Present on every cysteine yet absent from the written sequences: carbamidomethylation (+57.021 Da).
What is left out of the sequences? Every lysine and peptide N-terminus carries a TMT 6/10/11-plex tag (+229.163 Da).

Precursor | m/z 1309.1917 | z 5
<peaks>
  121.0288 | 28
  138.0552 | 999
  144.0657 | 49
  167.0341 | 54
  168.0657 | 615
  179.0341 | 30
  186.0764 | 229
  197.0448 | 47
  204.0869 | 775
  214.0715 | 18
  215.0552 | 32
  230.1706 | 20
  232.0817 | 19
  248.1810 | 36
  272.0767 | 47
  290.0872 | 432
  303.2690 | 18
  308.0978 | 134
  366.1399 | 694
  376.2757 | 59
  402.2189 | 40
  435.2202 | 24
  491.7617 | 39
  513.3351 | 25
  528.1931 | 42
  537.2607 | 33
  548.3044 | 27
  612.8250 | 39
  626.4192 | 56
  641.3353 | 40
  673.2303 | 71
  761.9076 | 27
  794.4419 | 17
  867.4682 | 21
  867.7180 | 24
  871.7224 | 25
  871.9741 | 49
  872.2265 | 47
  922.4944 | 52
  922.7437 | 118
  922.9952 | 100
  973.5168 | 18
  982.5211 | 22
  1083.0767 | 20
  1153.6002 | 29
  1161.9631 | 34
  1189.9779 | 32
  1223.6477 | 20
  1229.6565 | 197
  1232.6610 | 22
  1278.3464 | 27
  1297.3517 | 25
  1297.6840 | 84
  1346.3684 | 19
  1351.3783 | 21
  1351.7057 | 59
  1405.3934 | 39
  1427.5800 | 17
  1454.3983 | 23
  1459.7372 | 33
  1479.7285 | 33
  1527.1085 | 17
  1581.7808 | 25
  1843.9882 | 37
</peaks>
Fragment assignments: no assignments
Shortlist: no peptide assigned
Measured neutral mass: 6540.922 Da

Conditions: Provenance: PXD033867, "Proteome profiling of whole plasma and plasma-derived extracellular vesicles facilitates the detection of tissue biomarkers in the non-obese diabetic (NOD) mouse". The material is from Mus musculus. Plasma depleted of albumin, transferrin and IgG, TMT 10-plex labelled, peptides fractionated by HiRIEF (IPG 3-10), then LC-MS/MS on Q Exactive HF. Protein cleavage by trypsin. The mass spectrometer used was Q Exactive HF, with HCD as the fragmentation method.